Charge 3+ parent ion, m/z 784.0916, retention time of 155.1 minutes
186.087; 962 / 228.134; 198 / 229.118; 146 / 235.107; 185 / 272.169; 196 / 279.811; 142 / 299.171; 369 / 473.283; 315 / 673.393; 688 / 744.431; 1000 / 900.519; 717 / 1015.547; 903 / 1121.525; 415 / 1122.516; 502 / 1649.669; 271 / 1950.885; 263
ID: ANIVGPWIENQLDGVASIGVAAR
P(correct): 90%
Modifications: none
Chemical formula: C104H168N30O32
Calculated monoisotopic mass: 2349.2441 Da
Mass error: +3.8 ppm
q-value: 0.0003
Taxon: Mytilus edulis
Order not fixed by the main ion series: A1-N2, V4-L12, G14-V15, S17-I18, G19-R23
Peak annotations:
186.087; 962 (b2) / 228.134; 198 (NI internal) / 229.118; 146 (LD internal) / 235.107; 185 (?) / 272.169; 196 (?) / 279.811; 142 (?) / 299.171; 369 (b3) / 473.283; 315 (y5) / 673.393; 688 (y7) / 744.431; 1000 (y8) / 900.519; 717 (y10) / 1015.547; 903 (y11) / 1121.525; 415 (?) / 1122.516; 502 (?) / 1649.669; 271 (?) / 1950.885; 263 (?)

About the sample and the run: Sample from Mytilus edulis. Sample conditions: material: digestive gland mitochondria; extract: phosphoprotein enrichment; treatment: hypoxia-reoxygenation (10 min anoxia, 15 min reoxygenation). Protease used: trypsin. Acquired on Q Exactive.